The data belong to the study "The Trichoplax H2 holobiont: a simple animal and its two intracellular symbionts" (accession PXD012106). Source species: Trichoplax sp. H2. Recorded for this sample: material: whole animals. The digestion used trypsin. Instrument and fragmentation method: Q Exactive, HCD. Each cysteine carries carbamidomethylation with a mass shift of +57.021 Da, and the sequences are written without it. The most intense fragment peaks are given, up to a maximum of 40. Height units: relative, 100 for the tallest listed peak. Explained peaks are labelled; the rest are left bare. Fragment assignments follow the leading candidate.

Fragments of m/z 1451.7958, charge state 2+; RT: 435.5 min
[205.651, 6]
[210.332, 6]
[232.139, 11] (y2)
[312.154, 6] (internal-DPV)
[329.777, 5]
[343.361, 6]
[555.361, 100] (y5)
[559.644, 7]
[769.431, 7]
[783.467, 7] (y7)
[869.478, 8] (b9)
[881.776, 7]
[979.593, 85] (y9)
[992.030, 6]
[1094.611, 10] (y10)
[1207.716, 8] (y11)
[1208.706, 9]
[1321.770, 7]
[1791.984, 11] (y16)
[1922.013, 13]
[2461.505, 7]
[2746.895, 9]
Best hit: AVSNGDIVLIENLDEIIDPVLDPLLGR
Confidence in the match: 90%
Mods: none
Theoretical neutral mass: 2901.5699 Da
Precursor error: +2.5 ppm
Intensity explained: 72%
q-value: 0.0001
Source protein: AAA+ ATPase domain-containing protein (TRIADDRAFT_20411, B3RPT9)
Protein positions: 3479-3505
Order not shown by the fragments: A1-L9, I10-E11, N12-I16, P19-V20, L21-D22, P23-L25, G26-R27